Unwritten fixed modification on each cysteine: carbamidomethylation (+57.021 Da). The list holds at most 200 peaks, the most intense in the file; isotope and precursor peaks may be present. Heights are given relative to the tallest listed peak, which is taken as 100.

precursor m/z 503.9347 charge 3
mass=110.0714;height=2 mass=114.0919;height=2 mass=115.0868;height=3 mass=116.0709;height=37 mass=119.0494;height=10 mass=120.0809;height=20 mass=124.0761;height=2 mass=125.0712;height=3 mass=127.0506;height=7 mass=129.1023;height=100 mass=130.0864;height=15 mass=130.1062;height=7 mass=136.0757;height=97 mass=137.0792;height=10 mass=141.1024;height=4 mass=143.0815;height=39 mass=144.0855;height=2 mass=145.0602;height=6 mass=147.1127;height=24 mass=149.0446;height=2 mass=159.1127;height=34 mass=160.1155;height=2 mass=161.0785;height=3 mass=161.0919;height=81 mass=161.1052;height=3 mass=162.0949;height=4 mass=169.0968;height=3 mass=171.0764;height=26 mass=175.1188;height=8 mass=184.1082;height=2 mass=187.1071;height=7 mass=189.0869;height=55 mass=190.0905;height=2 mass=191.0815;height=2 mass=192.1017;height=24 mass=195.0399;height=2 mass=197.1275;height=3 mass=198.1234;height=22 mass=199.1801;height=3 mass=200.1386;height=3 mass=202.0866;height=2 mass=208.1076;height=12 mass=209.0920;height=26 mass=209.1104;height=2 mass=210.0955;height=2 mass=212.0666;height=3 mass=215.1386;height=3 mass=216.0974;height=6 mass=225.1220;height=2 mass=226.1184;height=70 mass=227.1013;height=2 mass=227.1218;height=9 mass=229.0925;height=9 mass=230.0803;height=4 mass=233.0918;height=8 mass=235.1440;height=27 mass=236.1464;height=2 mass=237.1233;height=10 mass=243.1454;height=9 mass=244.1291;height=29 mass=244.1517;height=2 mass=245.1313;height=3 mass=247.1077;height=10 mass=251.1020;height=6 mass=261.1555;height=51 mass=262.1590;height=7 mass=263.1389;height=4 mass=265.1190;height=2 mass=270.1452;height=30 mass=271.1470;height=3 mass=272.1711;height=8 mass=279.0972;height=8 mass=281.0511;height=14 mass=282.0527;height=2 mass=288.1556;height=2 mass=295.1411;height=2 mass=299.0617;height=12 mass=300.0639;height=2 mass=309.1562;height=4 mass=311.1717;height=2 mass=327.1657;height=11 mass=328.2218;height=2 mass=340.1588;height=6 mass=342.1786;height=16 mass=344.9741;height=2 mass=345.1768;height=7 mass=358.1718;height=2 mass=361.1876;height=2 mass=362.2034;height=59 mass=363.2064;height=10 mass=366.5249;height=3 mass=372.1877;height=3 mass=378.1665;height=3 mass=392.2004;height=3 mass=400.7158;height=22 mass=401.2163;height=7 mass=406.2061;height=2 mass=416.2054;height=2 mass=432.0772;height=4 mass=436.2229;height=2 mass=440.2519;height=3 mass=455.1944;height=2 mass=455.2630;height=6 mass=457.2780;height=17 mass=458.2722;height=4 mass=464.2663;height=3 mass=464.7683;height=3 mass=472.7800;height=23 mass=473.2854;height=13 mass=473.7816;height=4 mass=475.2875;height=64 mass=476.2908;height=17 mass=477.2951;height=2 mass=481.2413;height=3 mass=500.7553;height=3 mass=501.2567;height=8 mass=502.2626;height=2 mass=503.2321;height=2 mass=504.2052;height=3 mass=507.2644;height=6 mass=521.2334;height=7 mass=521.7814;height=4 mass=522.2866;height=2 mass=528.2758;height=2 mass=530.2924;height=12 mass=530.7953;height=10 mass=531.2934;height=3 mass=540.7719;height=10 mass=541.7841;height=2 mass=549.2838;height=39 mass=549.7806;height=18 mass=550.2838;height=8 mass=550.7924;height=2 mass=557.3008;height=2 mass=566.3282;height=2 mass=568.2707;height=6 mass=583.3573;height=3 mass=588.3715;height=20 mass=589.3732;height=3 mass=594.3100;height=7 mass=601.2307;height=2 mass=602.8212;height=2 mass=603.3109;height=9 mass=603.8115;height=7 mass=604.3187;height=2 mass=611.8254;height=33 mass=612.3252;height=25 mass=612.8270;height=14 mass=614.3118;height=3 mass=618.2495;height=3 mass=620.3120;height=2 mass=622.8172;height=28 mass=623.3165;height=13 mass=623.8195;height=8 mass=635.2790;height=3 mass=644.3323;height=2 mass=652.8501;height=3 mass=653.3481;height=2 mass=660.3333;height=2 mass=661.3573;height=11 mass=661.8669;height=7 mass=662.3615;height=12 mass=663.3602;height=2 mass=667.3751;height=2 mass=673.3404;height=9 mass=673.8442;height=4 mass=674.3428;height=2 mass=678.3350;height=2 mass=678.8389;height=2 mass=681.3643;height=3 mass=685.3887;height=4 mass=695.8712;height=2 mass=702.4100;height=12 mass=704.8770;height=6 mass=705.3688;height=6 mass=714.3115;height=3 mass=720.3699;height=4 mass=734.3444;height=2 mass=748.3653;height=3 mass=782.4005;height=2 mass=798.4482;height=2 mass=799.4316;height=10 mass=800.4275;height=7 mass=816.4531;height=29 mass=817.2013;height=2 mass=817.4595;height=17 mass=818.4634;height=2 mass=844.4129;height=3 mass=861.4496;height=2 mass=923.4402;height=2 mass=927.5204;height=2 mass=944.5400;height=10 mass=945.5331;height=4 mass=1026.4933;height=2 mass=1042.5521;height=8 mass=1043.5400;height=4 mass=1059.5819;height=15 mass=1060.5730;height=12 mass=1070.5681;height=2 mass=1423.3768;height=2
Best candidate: TSVYDKNNLLTNK
Probability correct: 99%
Could also be: none found
PTMs: none; Chemical formula: C65H108N18O23; Precursor mass error: -0.8 ppm; Intensity explained: 60%; Protein match: Guanine deaminase (GDA, Q9Y2T3); Taxon: Homo sapiens; Order taken from the database: none
Fragment ions: 147.11 -> y1+; 261.16 -> y2+; 362.20 -> y3+; 475.29 -> y4+; 588.37 -> y5+; 702.41 -> y6+; 816.45 -> y7+; 472.78 -> y8++; 1059.58 -> y9+; 530.29 -> y9++; 611.83 -> y10++; 661.36 -> y11++; 704.88 -> y12++; 189.09 -> b2+; 288.16 -> b3+; 129.10 -> y1-H2O+; 130.09 -> y1-NH3+; 243.15 -> y2-H2O+; 244.13 -> y2-NH3+; 345.18 -> y3-NH3+; 457.28 -> y4-H2O+; 685.39 -> y6-NH3+; 798.45 -> y7-H2O+; 799.43 -> y7-NH3+; 927.52 -> y8-NH3+; 464.27 -> y8-NH3++; 1042.55 -> y9-NH3+; 521.78 -> y9-NH3++; 602.82 -> y10-H2O++; 603.31 -> y10-NH3++; 652.85 -> y11-NH3++; 695.87 -> y12-H2O++; 171.08 -> b2-H2O+; 270.15 -> b3-H2O+; 673.34 -> b12-H2O++; 161.09 -> a2+; 159.11 -> internal-SV-CO; 169.10 -> internal-SV-H2O; 187.11 -> internal-SV; 197.13 -> internal-LT-H2O; 215.14 -> internal-LT; 216.10 -> internal-TN; 229.09 -> internal-NN; 235.14 -> internal-VY-CO; 251.10 -> internal-YD-CO; 263.14 -> internal-VY; 279.10 -> internal-YD; 328.22 -> internal-LLT; 342.18 -> internal-NNL; 358.17 -> internal-DKN; 378.17 -> internal-VYD; 455.26 -> internal-NNLL; 521.23 -> internal-YDKN; 136.08 -> immonium Y; 130.11 -> y1-H2O+ 13C; 137.08 -> immonium Y 13C; 160.12 -> internal-SV-CO 13C; 162.09 -> a2+ 13C; 190.09 -> b2+ 13C; 236.15 -> internal-VY-CO 13C; 245.13 -> y2-NH3+ 13C; 262.16 -> y2+ 13C; 271.15 -> b3-H2O+ 13C; 363.21 -> y3+ 13C; 464.77 -> y8-NH3++ 13C; 473.29 -> y8++ 13C; 476.29 -> y4+ 13C; 477.30 -> y4+ 13C2; 522.29 -> y9-NH3++ 13C; 530.80 -> y9++ 13C; 531.29 -> y9++ 13C2; 589.37 -> y5+ 13C; 603.81 -> y10-NH3++ 13C; 604.32 -> y10-NH3++ 13C2; 612.33 -> y10++ 13C; 612.83 -> y10++ 13C2; 653.35 -> y11-NH3++ 13C; 673.84 -> b12-H2O++ 13C; 674.34 -> b12-H2O++ 13C2; 817.46 -> y7+ 13C; 818.46 -> y7+ 13C2

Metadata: The analysed material came from Homo sapiens. MS2 fragmentation method: HCD.